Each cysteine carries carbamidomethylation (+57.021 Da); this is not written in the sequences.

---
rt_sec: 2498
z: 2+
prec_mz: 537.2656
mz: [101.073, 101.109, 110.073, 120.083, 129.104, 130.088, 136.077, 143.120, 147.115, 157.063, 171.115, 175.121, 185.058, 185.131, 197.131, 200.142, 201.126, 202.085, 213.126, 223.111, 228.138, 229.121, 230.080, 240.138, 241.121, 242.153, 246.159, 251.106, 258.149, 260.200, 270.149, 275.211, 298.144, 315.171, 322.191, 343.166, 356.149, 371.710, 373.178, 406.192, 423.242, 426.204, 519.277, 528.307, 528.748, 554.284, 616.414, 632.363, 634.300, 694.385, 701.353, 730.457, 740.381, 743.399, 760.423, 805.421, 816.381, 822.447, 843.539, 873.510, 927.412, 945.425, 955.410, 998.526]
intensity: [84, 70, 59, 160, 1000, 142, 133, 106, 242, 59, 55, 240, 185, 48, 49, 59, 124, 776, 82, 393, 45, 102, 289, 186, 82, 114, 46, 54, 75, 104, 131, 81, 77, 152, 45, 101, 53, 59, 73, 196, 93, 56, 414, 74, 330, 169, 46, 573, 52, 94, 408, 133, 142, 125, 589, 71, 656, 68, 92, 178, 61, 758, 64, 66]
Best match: KEDFMTFR 99%
Modified residues: none
Molecular formula: C48H72N12O14S
Calculated monoisotopic mass: 1072.5012 Da
Error: +14.4 ppm
Intensity explained: 30%
Bond coverage: 7 of 7
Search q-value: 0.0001
Protein match: Uncharacterized protein (RAK27_07450, A0AAW9JSA0)
Location: 25-32
Taxon: Carnobacterium maltaromaticum
Order not fixed by the main ion series: none
Matched peaks:
101.109  a1
120.083  F immonium
175.121  y1
240.138  b2-H2O
241.121  b2-NH3
258.149  b2
322.191  y2
356.149  b3-NH3
373.178  b3
423.242  y3
528.748  prec-NH3++
554.284  y4
701.353  y5
816.381  y6
927.412  y7-H2O
945.425  y7
Another precursor seems to contribute: SNIQLICAR, 2+, precursor 537.80. Ions: b2 202.085, y2 246.159, b3 315.171, y3 406.192, y4 519.277, y5 632.363, y6 760.423, y7 873.510

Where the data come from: Experimental condition: material: bacterial cells; medium: meat simulation medium; time: exponential growth phase. Digestion of the proteins employed trypsin. Instrument used: Q Exactive HF-X. Fragmentation used: HCD.